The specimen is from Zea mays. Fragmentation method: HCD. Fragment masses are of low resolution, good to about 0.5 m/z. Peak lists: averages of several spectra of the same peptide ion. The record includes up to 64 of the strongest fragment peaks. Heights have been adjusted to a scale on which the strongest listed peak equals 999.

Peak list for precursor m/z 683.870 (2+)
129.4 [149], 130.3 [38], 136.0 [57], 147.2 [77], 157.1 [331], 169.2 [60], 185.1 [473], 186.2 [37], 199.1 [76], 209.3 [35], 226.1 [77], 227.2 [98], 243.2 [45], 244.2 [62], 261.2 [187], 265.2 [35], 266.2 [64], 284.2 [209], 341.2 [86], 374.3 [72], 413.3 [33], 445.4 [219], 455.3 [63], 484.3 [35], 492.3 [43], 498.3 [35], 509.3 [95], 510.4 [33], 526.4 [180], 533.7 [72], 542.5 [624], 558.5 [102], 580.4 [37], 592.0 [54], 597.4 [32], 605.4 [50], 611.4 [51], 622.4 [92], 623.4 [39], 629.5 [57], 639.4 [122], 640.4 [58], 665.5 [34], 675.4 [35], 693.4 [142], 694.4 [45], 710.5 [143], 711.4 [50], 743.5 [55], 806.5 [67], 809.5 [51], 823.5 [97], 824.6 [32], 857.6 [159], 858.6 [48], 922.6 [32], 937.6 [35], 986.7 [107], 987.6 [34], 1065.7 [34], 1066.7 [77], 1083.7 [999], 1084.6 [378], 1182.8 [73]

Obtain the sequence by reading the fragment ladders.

The precursor m/z of 683.870 at charge 2+ translates to a neutral mass of 1365.725 Da.

The y ions, taken from the C-terminus, build up from water plus a proton (19.018):
y1 147.2: +128.2 = K/Q
y2 261.2: +114.0 = N
y3 374.3: +113.1 = L/I
y4 445.4: +71.1 = A
y5 558.5: +113.1 = L/I
y6 629.5: +71.0 = A
y7 743.5: +114.0 = N
y8 857.6: +114.1 = N
y9 986.7: +129.1 = E
y10 1083.7: +97.0 = P
y11 1182.8: +99.1 = V
Mass difference, last y ion to MH+: 183.9 = a gap that fits A + L/I, or P + S (order open)

Reading the b ions from the N-terminus, with a proton (1.007) as the start:
b2 185.1: +184.1 = a gap that fits A + L/I, or P + S (order open)
b3 284.2: +99.1 = V
b5 510.4: +226.2 = a gap that fits E + P, or L/I + L/I (order open)
b ion 809.5: +299.1 = a gap that fits L/I + W (order open)
b ion 922.6: +113.1 = L/I

Putting the steps together: {184.1}VPENNALALN(K/Q). This is not a full sequence. L = Leu or Ile.

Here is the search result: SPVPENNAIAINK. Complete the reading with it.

SP accounts for the 184.1 gap (calc. 184.085).
The whole peptide comes to 1365.725 Da, against 1365.725 measured.

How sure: 99%
Labelled peaks:
y1 147.2
a2 157.1
b2 185.1
y2-H2O 243.2
y2-NH3 244.2
y2 261.2
b3-H2O 266.2
b3 284.2
y3 374.3
y4 445.4
b5-H2O 492.3
b5 510.4
y10(2+) 542.5
y5 558.5
y11(2+) 592.0
y6 629.5
a7 710.5
y7 743.5
b8 809.5
y8 857.6
y8 iso1 858.6
b9 922.6
y9 986.7
y9 iso1 987.6
y10-H2O 1065.7
y10-NH3 1066.7
y10 1083.7
y10 iso1 1084.6
y11 1182.8